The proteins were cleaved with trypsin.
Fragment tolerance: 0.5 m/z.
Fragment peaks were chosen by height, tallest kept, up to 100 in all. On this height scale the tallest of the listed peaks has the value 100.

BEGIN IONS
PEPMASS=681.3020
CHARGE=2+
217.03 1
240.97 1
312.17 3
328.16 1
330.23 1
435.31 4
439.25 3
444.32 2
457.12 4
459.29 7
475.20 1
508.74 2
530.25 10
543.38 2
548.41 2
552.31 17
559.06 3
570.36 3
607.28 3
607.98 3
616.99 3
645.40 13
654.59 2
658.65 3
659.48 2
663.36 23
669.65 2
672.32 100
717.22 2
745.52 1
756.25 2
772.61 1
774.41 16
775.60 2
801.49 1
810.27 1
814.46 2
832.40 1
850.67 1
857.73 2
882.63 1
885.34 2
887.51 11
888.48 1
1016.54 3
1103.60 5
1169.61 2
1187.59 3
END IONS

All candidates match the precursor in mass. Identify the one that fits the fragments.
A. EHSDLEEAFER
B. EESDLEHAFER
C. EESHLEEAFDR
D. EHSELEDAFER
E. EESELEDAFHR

E, i.e. EESELEDAFHR.

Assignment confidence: 0.99
Ion assignments: y2 = 312.17, y7-H2O++ = 435.31, b4-H2O = 457.12, y3 = 459.29, y4 = 530.25, y9++ = 552.31, b5-H2O = 570.36, y10-H2O++ = 607.98, y10++ = 616.99, y5 = 645.40, p-H2O++ = 672.32, y6 = 774.41, y6 iso1 = 775.60, b7 = 832.40, b8-H2O = 885.34, y7 = 887.51, y7 iso1 = 888.48, y8 = 1016.54, y9 = 1103.60, b10-H2O = 1169.61, b10 = 1187.59